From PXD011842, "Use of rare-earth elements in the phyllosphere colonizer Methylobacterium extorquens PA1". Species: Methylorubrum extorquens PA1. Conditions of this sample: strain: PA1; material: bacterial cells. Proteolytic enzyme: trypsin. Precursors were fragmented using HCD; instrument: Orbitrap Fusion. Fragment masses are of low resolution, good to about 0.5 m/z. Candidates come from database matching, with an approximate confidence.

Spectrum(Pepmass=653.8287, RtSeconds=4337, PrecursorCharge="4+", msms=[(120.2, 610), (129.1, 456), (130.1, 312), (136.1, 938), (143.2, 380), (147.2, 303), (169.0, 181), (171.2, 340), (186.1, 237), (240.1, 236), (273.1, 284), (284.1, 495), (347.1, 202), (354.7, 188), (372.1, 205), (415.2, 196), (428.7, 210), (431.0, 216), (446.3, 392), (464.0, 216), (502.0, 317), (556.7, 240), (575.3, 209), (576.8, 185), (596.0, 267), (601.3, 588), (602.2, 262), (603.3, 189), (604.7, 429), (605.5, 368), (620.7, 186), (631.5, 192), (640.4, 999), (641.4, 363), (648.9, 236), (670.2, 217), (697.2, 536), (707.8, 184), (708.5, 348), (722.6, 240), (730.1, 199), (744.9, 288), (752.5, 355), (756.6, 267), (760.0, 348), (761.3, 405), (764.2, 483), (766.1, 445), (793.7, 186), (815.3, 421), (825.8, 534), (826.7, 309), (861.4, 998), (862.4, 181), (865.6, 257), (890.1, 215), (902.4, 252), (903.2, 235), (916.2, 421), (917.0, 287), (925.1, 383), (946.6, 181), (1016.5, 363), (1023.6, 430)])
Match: VAFPADYQAEQLAGKDAEFDVTVK (confidence 99%)
Formula: C118H178N28O39; Calculated mass: 2611.2806 Da; Share of listed intensity explained: 48%; Bonds covered: 14 of 23; Protein: Trigger factor (tig, A9W5F4); Protein positions: 227-250; Residues whose order the peaks leave open: V1-A2, F3-P4, A5-D6, A13-K15, D16-E18, F19-D20, T22-V23
Annotated peaks:
- 147.2: y(1)+
- 347.1: y(3)+
- 446.3: y(4)+
- 708.5: y(6)+
- 354.7: y(6)++
- 1023.6: y(9)+
- 640.4: y(12)++
- 697.2: y(13)++
- 761.3: y(14)++
- 825.8: y(15)++
- 861.4: y(16)++
- 925.1: y(17)++
- 171.2: b(2)+
- 415.2: b(4)+
- 601.3: b(6)+
- 764.2: b(7)+
- 129.1: y(1)-H2O+
- 631.5: y(12)-H2O++
- 722.6: b(14)-H2O++
- 143.2: a(2)+
- 120.2: F immonium
- 136.1: Y immonium
- 602.2: b(6)+ iso1